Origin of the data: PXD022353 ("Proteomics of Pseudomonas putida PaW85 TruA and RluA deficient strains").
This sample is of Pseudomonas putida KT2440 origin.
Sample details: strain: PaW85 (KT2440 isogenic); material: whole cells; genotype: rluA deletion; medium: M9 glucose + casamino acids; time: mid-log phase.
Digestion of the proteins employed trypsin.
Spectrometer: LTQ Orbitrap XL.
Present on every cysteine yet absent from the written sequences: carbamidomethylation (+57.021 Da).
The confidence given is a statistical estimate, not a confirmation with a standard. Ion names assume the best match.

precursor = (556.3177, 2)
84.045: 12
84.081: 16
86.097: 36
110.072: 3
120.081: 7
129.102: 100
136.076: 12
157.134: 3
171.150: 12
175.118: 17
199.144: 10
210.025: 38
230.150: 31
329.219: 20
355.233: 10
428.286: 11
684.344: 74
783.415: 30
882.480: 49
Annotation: 84.045: E-H2O immonium; 84.081: K-NH3 immonium; 171.150: int VV-CO; 175.118: y1; 199.144: int VV; 230.150: b2; 329.219: b3; 428.286: b4; 684.344: y5; 783.415: y6; 882.480: y7
Proposed peptides:
1) TKVVPEPWR (0.99)
PTMs: none
Elemental formula: C52H82N14O13
Monoisotopic mass: 1110.6186 Da
Backbone bonds with an ion: 4 of 8
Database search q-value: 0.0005
Protein match: Glucans biosynthesis glucosyltransferase H (opgH, Q88D04)
Protein positions: 94-102
Species: Pseudomonas putida